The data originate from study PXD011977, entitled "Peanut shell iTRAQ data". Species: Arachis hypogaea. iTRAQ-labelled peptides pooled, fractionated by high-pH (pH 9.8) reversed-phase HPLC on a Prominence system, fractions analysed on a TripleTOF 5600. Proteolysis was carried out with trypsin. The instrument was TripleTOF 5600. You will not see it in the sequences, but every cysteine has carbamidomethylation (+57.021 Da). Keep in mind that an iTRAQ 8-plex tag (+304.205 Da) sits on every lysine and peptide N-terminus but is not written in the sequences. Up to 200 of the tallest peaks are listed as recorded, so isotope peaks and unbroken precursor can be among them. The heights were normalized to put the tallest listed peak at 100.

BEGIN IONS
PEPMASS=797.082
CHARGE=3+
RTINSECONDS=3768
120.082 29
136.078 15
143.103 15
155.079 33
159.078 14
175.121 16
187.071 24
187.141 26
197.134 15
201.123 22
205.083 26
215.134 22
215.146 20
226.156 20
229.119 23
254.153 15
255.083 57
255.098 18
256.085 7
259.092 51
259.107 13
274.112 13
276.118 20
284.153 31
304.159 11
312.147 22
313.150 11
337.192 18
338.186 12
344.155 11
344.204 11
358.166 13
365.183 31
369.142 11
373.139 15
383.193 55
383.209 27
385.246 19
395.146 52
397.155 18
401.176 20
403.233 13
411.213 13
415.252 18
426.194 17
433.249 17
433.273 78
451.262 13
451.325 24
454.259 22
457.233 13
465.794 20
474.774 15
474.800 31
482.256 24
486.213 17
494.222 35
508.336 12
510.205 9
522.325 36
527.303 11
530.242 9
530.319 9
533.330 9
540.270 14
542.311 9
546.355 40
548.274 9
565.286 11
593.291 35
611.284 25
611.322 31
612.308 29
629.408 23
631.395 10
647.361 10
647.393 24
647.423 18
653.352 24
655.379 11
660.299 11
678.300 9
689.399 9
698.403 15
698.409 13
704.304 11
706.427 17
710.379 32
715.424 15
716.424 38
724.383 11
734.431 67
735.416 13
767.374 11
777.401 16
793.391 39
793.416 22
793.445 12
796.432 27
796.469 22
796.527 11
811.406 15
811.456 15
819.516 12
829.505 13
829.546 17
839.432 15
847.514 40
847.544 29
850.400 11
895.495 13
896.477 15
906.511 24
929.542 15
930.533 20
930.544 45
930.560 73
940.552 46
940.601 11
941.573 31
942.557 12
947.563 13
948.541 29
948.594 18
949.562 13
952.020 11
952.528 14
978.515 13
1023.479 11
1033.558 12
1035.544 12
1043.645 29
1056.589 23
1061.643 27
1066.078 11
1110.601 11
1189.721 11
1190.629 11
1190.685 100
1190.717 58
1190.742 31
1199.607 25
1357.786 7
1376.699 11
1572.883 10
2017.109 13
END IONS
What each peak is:
187.071,y2-H2O
205.083,y2
254.153,int(PGV)
276.118,y3
383.193,int(EPGV)
385.246,int(VTIA)
415.252,int(ITSI)
433.273,b1
457.233,int(VEVE)
482.256,int(PGVEV)
546.355,b2
647.393,b3
706.427,a4
716.424,b4-H2O
734.431,b4
819.516,a5
829.505,b5-H2O
847.514,b5
930.560,b6-H2O
948.541,b6
1043.645,b7-H2O
1061.643,b7
1190.685,b8
1199.607,y12
1572.883,b12
Best candidate: QITSITIEPGVEVEVTIADA
ID confidence: 0.99
Molecular formula: C98[13C]7H177N24[15N]O37
Observed mass: 2388.224 Da
Residues the ladder does not order: P9-E12, V13-I17, D19-A20